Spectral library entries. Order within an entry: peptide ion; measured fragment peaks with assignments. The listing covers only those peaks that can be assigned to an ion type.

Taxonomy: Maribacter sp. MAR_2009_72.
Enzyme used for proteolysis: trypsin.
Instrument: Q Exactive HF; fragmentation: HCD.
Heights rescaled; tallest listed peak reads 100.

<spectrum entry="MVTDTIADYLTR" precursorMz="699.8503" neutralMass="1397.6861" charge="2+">
<masses>104.053 136.076 175.119 187.145 201.124 203.121 215.139 217.082 231.117 300.119 318.129 332.162 389.247 552.315 667.341 690.839 738.379 851.466 952.509 1067.540 1168.585</masses>
<heights>19 28 25 12 12 100 10 10 36 12 12 9 8 73 36 8 77 24 25 17 52</heights>
<ann>"Imm-M" "Imm-Y" "y1" "int. TI-CO" "int. VT" "a2" "int. TI" "int. TD" "b2" "int. TDT-H2O" "int. TDT" "b3" "y3" "y4" "y5" "precursor-H2O 2+" "y6" "y7" "y8" "y9" "y10"</ann>
</spectrum>
Est. probability: 99%

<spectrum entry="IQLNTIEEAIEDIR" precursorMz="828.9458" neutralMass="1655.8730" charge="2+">
<masses>175.119 187.144 197.129 214.154 215.139 216.098 225.123 228.135 242.150 288.203 311.171 329.182 355.235 356.193 403.230 532.272 552.316 570.327 643.316 645.355 716.394 763.396 845.437 956.470 974.479 1087.563 1170.607 1188.610 1284.645 1285.631 1302.656 1397.721 1398.722 1415.739</masses>
<heights>16 5 8 9 4 5 25 8 100 74 10 11 14 4 10 12 6 6 6 10 22 4 26 8 65 36 4 28 8 14 41 5 10 51</heights>
<ann>"y1" "int. TI-CO" "int. TI-H2O" "a2" "int. TI" "int. NT" "b2-NH3" "int. LN" "b2" "y2" "int. LNT-H2O" "int. LNT" "b3" "int. QLN" "y3" "y4" "b5-H2O" "b5" "y11-NH3 2+" "y5" "y6" "y13-H2O 2+" "y7" "y8-H2O" "y8" "y9" "y10-H2O" "y10" "y11-H2O" "y11-NH3" "y11" "y12-H2O" "y12-NH3" "y12"</ann>
</spectrum>
Est. probability: 99%

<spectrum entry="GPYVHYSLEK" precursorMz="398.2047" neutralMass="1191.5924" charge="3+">
<masses>84.045 84.081 86.097 102.055 110.071 127.086 129.102 130.086 136.076 147.113 155.081 201.123 233.129 237.135 258.144 261.122 273.133 276.156 301.130 318.145 379.196 388.700 400.196 438.235 476.270 497.253 519.766 621.324 639.333 776.391</masses>
<heights>5 28 100 7 28 59 25 20 46 21 16 6 6 9 8 8 3 9 6 3 17 43 11 7 19 4 16 4 21 20</heights>
<ann>"Imm-E-H2O" "Imm-K-NH3" "Imm-L/I" "Imm-E" "Imm-H" "a2" "y1-H2O" "y1-NH3" "Imm-Y" "y1" "b2" "int. SL" "int. PY-CO" "int. VH" "y2-H2O" "int. PY" "int. HY-CO" "y2" "int. HY" "b3" "y9 3+" "y6 2+" "int. YVH" "y7 2+" "y4" "int. PYVH" "y8 2+" "y5-H2O" "y5" "y6"</ann>
</spectrum>
Est. probability: 99%

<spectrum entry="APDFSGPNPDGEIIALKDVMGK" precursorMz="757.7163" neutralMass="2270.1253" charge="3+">
<masses>157.133 169.097 185.092 185.129 199.181 204.134 212.103 213.087 227.176 235.108 284.124 335.176 360.155 399.153 428.249 434.244 487.788 549.271 677.368 743.404 786.334 790.451 848.945 861.488 877.464 920.973 974.573 1087.661 1184.477 1273.705 1297.569 1485.810</masses>
<heights>23 21 23 25 22 61 26 92 20 21 67 27 28 38 20 30 26 44 47 62 45 43 26 100 52 46 85 26 62 37 41 49</heights>
<ann>"int. IA-CO" "b2" "int. PD-CO" "int. IA" "int. II-CO" "y2" "int. PN" "int. PD" "int. II" "int. FS" "b3" "y3" "int. PDF" "int. PDGE" "int. ALKD" "y4" "y9 2+" "y5" "y6" "y14 2+" "b8" "y7" "y16 2+" "y8" "y17 2+" "y18 2+" "y9" "y10" "b12" "y12" "b13" "y14"</ann>
</spectrum>
Est. probability: 99%

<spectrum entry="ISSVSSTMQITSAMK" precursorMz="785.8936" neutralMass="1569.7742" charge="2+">
<masses>129.102 147.112 159.113 173.128 175.072 183.113 187.107 201.123 256.128 270.145 274.141 278.154 288.154 369.212 436.221 456.249 537.266 650.354 776.890 778.411 909.453 1010.498 1097.534 1167.543 1184.560 1283.631 1370.656 1457.704</masses>
<heights>20 15 26 21 5 14 14 26 15 55 8 6 14 13 14 7 22 17 7 20 29 23 34 8 100 10 14 8</heights>
<ann>"y1-H2O" "y1" "int. SV-CO" "a2" "int. SS" "b2-H2O" "int. SV" "b2" "int. SSV-H2O" "b3-H2O" "int. SSV" "y2" "b3" "b4-H2O" "y4" "b5-H2O" "y5" "y6" "precursor-H2O 2+" "y7" "y8" "y9" "y10" "y11-NH3" "y11" "y12" "y13" "y14"</ann>
</spectrum>
Est. probability: 99%